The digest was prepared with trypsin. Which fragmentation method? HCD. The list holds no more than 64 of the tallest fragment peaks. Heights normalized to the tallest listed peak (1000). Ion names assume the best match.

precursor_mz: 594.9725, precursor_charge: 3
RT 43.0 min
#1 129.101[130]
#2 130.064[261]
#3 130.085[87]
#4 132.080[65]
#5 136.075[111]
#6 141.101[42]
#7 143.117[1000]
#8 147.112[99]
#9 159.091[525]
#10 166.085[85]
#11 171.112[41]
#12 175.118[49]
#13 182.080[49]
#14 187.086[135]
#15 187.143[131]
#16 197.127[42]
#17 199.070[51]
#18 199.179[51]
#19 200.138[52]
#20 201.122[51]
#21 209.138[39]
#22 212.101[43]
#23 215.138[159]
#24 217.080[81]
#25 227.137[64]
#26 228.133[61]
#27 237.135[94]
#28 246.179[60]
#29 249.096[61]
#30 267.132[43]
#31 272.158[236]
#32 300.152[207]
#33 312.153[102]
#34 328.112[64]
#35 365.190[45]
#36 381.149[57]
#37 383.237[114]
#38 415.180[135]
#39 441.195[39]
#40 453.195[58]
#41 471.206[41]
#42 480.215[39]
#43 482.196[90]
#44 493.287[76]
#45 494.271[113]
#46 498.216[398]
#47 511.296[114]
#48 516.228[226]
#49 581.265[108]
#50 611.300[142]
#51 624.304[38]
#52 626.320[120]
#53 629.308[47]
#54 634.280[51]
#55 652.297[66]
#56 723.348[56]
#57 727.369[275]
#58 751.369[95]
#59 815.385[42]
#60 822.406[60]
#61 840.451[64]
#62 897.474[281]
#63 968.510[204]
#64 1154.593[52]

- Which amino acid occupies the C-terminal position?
  Residue: lysine (K).

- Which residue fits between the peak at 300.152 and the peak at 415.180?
  Gap of 115.028 observed, consistent with residue mass 115.027 for aspartate (D).

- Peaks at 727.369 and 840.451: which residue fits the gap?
  With a residue mass of 113.084, leucine or isoleucine (L/I) matches the gap of 113.082.

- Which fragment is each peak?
  * 129.10 = y1-H2O
* 130.09 = y1-NH3
* 143.12 = a1
* 147.11 = y1
* 159.09 = imm. W
* 171.11 = b1
* 187.14 = TL-CO internal
* 197.13 = TL-H2O internal
* 199.07 = DT-H2O internal
* 209.14 = HV-CO internal
* 215.14 = TL internal
* 217.08 = DT internal
* 237.14 = HV internal
* 246.18 = y2
* 272.16 = a2
* 300.15 = b2
* 365.19 = QHV internal
* 381.15 = DQH internal
* 383.24 = y3
* 415.18 = b3
* 480.22 = DQHV internal
* 482.20 = TDQH internal
* 493.29 = y4-H2O
* 494.27 = y4-NH3
* 498.22 = b4-H2O
* 511.30 = y4
* 516.23 = b4
* 611.30 = b5-H2O
* 626.32 = y5
* 629.31 = b5
* 727.37 = y6
* 815.39 = b6
* 840.45 = y7
* 897.47 = y8
* 968.51 = y9
* 1154.59 = y10

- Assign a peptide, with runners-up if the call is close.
  (cam)-LEDTLWAGLTDQHVK - 90%

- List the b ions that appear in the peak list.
  b1, b2, b3, b4, b5 and b6.

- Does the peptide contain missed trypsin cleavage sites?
  Missed sites: 0.